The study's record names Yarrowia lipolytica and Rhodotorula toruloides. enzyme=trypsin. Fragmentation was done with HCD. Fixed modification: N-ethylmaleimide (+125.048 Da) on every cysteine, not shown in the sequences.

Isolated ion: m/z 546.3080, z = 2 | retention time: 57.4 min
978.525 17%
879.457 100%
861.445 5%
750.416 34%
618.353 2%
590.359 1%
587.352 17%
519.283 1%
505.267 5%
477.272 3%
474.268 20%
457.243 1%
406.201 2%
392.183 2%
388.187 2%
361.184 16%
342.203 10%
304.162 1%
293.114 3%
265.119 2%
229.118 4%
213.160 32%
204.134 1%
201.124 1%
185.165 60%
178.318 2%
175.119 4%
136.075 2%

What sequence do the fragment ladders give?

Precursor at m/z 546.3080 and 2+, hence neutral mass 1090.601 Da.

y series, C-terminal end first, starting from the mass of water plus a proton (19.018):
y1 175.119: +156.101 = R
y2 304.162: +129.043 = E
y3 361.184: +57.022 = G
y4 474.268: +113.084 = L/I
y5 587.352: +113.084 = L/I
y6 750.416: +163.064 = Y
y7 879.457: +129.041 = E
y8 978.525: +99.068 = V
From the end of the y ladder to the whole peptide (MH+): 113.08 = L/I

In the b series, reading runs from the N-terminus and begins at a proton (1.007):
b2 213.160: +212.153 = perhaps L/I + V (order unknown)
b3 342.203: +129.043 = E
b4 505.267: +163.064 = Y
b5 618.353: +113.086 = L/I

The peptide in the match is IVEYILGER, at 1090.602 Da by calculation. Telling L from I takes more than these masses.

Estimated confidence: secure, 99%
Peak assignments: {"y1": 175.119, "y2": 304.162, "y3": 361.184, "y4": 474.268, "y5": 587.352, "y6": 750.416, "y7": 879.457, "y8": 978.525, "b2": 213.160, "b3": 342.203, "b4": 505.267, "b5": 618.353, "y4-NH3": 457.243, "y7-H2O": 861.445, "a2": 185.165, "a4": 477.272, "a5": 590.359, "int VE-CO": 201.124, "int VE": 229.118, "int EY-CO": 265.119, "int EY": 293.114, "int EYI-H2O": 388.187, "int VEY": 392.183, "int EYI": 406.201, "int EYIL": 519.283, "imm. Y": 136.075}